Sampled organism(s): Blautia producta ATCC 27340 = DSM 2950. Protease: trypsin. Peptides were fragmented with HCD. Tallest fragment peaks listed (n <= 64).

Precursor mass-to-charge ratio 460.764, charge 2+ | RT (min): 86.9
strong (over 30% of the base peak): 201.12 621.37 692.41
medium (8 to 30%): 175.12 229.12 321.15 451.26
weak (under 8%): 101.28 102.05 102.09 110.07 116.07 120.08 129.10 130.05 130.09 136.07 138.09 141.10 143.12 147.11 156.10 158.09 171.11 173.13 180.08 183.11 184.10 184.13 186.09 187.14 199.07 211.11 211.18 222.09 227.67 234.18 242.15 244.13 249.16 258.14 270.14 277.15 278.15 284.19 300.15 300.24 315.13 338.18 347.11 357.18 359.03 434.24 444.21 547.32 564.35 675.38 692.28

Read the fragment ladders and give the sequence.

In neutral form, the 2+ precursor at m/z 460.764 has a mass of 919.513 Da.

Take water plus a proton (19.018) as the start and read the y series from the C-terminus:
y1 175.12: +156.10 = R
y2 338.18: +163.06 = Y
y3 451.26: +113.08 = L/I
y4 564.35: +113.09 = L/I
y5 621.37: +57.02 = G
y6 692.41: +71.04 = A
Step from the last y ion to MH+: 228.11 = tentatively D + L/I, or E + V, or M + P, order unknown

b series | from N-terminus | start H+ (1.007):
b2 229.12: +228.11 = tentatively D + L/I, or E + V, or M + P, order unknown
b3 300.15: +71.03 = A
b4 357.18: +57.03 = G

These singly charged ions give only part of the sequence: [228.11 Da]AGLLYR. Read L as L or I.

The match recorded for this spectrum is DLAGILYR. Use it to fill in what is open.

228.11 Da is DL, whose residues add up to 228.111.
Whole peptide: calculated 919.513 Da, measured 919.513.

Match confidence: 99%
What each peak is: 175.12 -> y1; 338.18 -> y2; 451.26 -> y3; 564.35 -> y4; 621.37 -> y5; 692.41 -> y6; 229.12 -> b2; 300.15 -> b3; 357.18 -> b4; 158.09 -> y1-17; 321.15 -> y2-17; 434.24 -> y3-17; 547.32 -> y4-17; 675.38 -> y6-17; 211.11 -> b2-18; 201.12 -> a2; 143.12 -> internal GI-28; 171.11 -> internal GI; 242.15 -> internal LAG; 249.16 -> internal LY-28; 277.15 -> internal LY; 284.19 -> internal GIL; 136.07 -> immonium Y